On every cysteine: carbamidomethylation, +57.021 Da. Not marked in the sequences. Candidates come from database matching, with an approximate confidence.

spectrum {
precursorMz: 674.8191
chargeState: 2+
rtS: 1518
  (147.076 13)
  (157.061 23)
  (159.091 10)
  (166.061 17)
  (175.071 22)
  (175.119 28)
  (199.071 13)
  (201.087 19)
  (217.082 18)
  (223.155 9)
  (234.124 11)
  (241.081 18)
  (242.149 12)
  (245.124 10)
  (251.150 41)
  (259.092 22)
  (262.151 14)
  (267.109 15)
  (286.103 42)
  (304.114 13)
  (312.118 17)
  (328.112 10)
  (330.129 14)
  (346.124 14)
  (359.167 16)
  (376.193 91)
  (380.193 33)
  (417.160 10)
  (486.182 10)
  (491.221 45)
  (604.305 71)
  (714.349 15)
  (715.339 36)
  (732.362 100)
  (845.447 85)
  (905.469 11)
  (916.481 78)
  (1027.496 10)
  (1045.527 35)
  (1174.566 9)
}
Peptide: SSEEALQLDNSR - very high, 99%
Elemental formula: C53H89N17O24 | Monoisotopic mass: 1347.6266 Da | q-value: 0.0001 | Protein: Importin subunit beta-4 (MMYC01_200851, A0A175WGT3) | Residues: 571-582 | Taxon: Madurella mycetomatis | Neutral mass: 1347.624 Da | Residues the ladder does not order: none
What each peak is:
m/z 147.076: a2
m/z 157.061: b2-H2O
m/z 175.071: b2
m/z 175.119: y1
m/z 199.071: internal SE-H2O
m/z 201.087: internal EA
m/z 217.082: internal SE
m/z 241.081: internal EE-H2O
m/z 242.149: internal LQ
m/z 245.124: y2-NH3
m/z 259.092: internal EE
m/z 262.151: y2
m/z 286.103: b3-H2O
m/z 304.114: b3
m/z 312.118: internal EEA-H2O
m/z 328.112: internal SEE-H2O
m/z 330.129: internal EEA
m/z 346.124: internal SEE
m/z 359.167: y3-NH3
m/z 376.193: y3
m/z 417.160: internal SEEA
m/z 486.182: b5-H2O
m/z 491.221: y4
m/z 604.305: y5
m/z 714.349: y6-H2O
m/z 715.339: y6-NH3
m/z 732.362: y6
m/z 845.447: y7
m/z 916.481: y8
m/z 1045.527: y9
m/z 1174.566: y10

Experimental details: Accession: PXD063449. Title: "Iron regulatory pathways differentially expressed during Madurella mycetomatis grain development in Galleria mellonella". Organism: Madurella mycetomatis. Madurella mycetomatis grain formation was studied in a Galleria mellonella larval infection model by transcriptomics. Recorded for this sample: strain: MM55; material: mycelia; treatment: iron limitation; time: 7 days; medium: iron-deplete yeast nitrogen base with glucose and glutamine, pH 6.5; extract: SDS lysate, FASP tryptic digest. The sample was digested using trypsin. Peptides were fragmented with HCD and the spectra were recorded on Q Exactive.